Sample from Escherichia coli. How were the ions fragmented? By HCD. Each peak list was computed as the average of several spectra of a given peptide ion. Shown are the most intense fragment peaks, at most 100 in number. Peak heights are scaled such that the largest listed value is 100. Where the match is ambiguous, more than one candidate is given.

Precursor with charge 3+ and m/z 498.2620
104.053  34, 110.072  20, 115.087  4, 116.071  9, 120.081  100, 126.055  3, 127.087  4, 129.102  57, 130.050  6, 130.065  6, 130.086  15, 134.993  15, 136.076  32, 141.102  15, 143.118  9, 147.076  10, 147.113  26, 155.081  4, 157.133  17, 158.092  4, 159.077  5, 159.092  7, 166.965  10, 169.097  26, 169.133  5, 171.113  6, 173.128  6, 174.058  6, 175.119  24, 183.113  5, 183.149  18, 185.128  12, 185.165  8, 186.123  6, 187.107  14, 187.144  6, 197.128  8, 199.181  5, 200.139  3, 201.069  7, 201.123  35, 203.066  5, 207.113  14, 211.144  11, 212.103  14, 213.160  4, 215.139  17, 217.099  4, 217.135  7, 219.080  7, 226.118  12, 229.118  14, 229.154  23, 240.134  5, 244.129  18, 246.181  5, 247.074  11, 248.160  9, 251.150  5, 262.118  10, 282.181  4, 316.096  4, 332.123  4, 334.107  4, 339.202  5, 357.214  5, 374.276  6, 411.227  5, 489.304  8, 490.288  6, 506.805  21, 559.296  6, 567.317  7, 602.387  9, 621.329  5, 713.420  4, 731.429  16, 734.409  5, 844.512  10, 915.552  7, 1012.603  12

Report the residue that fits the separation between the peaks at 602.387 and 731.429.
The gap equals 129.042 and corresponds to glutamate (E), which has a residue mass of 129.043.

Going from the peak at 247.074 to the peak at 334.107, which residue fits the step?
The gap equals 87.033 and corresponds to serine (S), which has a residue mass of 87.032.

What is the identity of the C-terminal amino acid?
Lysine (K).

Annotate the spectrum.
  104.053 imm(M)
  120.081 imm(F)
  129.102 y(1)-H2O
  130.086 y(1)-NH3
  147.113 y(1)
  219.080 a(2)
  229.154 y(2)-NH3
  246.181 y(2)
  247.074 b(2)
  282.181 PAI internal
  316.096 b(3)-H2O
  334.107 b(3)
  357.214 y(6)-H2O^2
  374.276 y(3)
  411.227 PAIE internal
  489.304 y(4)
  506.805 y(9)^2
  602.387 y(5)
  713.420 y(6)-H2O
  731.429 y(6)
  844.512 y(7)
  915.552 y(8)
  1012.603 y(9)

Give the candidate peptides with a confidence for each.
  MDSFPAIEIDKVK (99%)

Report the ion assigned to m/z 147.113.
Ion: y(1). m/z: 147.113. Corresponds to the last residue (K), charge 1+.

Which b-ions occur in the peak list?
b2 and b3.